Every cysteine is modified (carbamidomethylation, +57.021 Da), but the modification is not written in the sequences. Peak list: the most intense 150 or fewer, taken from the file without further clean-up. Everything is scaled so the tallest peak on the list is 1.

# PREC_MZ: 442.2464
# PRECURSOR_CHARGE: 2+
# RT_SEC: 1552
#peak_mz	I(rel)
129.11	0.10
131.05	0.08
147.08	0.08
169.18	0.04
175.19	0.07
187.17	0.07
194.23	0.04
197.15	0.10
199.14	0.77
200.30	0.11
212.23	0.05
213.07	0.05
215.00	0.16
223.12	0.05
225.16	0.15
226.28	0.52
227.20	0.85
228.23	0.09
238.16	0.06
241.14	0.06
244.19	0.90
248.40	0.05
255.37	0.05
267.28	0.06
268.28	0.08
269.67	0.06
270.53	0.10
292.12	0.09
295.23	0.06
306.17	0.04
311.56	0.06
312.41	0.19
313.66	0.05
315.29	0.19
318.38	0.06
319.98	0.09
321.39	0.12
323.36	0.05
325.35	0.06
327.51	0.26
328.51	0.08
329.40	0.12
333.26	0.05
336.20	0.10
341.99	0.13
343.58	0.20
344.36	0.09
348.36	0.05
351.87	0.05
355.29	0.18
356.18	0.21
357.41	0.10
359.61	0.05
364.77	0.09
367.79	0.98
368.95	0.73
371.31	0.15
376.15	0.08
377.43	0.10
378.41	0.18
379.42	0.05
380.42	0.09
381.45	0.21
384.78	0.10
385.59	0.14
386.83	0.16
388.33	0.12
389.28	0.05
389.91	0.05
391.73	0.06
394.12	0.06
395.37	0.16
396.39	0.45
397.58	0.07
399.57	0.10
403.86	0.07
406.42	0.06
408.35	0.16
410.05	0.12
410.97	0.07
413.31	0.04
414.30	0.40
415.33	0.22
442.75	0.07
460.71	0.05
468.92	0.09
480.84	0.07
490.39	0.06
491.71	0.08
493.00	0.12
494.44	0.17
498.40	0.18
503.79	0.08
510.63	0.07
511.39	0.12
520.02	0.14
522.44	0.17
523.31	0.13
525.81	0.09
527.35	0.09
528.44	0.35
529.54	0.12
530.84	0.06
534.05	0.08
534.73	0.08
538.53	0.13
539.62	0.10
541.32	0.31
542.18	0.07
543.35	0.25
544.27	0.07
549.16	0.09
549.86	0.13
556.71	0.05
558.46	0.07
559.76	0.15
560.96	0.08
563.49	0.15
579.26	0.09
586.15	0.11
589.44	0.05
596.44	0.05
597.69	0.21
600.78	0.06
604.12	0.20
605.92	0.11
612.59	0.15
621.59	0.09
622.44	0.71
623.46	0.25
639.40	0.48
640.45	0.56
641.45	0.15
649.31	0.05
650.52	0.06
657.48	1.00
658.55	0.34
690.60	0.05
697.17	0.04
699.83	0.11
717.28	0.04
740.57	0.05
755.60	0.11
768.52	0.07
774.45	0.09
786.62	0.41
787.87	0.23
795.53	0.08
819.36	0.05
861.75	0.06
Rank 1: PEEGKVPK, 98%
Modifications: none; Monoisotopic mass: 882.4811 Da; Precursor mass error: -3.2 ppm; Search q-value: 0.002; Organism: Drosophila melanogaster
Labelled peaks: y2 at 244.19 | y5 at 528.44 | y6 at 657.48 | y6^2 at 329.40 | y7 at 786.62 | b2 at 227.20 | b3 at 356.18 | b4 at 413.31 | b5 at 541.32 | b6 at 640.45 | y2-H2O at 226.28 | y3-H2O at 325.35 | y5-NH3 at 511.39 | y7-H2O at 768.52 | b6-H2O at 622.44 | a2 at 199.14 | y5 iso1 at 529.54 | b5 iso1 at 542.18 | b6-H2O iso1 at 623.46 | b6 iso1 at 641.45 | y6 iso1 at 658.55

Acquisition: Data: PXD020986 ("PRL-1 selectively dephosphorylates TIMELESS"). Origin (species): Drosophila melanogaster. S2 cells transfected with kinases, tagged TIM/PER and PRL-1 or PRL-1 dsRNA; copper induction, MG132 and cycloheximide; immunoprecipitation, SDS-PAGE band excision, in-gel digestion; LTQ Orbitrap Elite phosphosite identification (Proteome Discoverer msf results). Proteins were proteolysed with trypsin. Instrument: LTQ Orbitrap Elite; fragmentation: CID. Fragment tolerance: 0.5 m/z.